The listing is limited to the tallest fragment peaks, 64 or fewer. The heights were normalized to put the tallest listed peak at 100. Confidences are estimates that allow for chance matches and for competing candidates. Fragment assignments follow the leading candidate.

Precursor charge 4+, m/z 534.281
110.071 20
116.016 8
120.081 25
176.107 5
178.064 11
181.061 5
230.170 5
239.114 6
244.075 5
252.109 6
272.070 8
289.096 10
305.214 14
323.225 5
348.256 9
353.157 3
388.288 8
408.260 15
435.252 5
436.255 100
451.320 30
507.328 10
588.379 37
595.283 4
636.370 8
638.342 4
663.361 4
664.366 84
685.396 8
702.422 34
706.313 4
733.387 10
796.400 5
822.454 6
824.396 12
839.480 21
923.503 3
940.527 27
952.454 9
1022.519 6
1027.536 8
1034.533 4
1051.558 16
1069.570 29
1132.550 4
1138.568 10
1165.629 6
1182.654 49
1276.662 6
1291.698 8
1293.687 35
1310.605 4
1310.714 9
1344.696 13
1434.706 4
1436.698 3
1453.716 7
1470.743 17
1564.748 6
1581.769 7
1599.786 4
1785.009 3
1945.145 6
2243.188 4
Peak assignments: 110.071 (imm H) | 239.114 (internal TH) | 252.109 (internal HN) | 289.096 (internal C(cam)Q) | 305.214 (intact tag) | 353.157 (internal THN) | 408.260 (a1) | 436.255 (b1) | 451.320 (y1) | 507.328 (a2) | 588.379 (y2) | 636.370 (a3) | 664.366 (b3) | 685.396 (y3-NH3) | 702.422 (y3) | 796.400 (a4) | 822.454 (y4-NH3) | 824.396 (b4) | 839.480 (y4) | 923.503 (y5-NH3) | 940.527 (y5) | 952.454 (b5) | 1051.558 (y6-H2O) | 1069.570 (y6) | 1165.629 (y7-NH3) | 1182.654 (y7) | 1293.687 (y8-NH3) | 1310.714 (y8) | 1453.716 (y9-NH3) | 1470.743 (y9) | 1581.769 (y10-H2O) | 1599.786 (y10)
Best hit: (tmtpro)-MVEC(cam)QLETHNHK(tmtpro)
Estimated probability: 0.99
Modifications: a TMTpro tag on the N-terminus, carbamidomethylation on C4 and a TMTpro tag on K12
Formula: C78[13C]14H150N22[15N]4O27S2
Monoisotopic mass: 2133.0956 Da
Share of listed intensity explained: 75%
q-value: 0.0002
Neutral mass: 2133.095 Da
Residues the ladder does not order: none

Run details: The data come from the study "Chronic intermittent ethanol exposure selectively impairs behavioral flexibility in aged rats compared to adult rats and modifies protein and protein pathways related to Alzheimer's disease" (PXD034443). The sample was obtained from Rattus norvegicus. Sample details: material: hippocampus; time: young adult (8 weeks old at start); tmt mix: ethanol gavage and water gavage rats; fraction: 23. For digestion, trypsin was used. For these measurements the instrument was Q Exactive HF.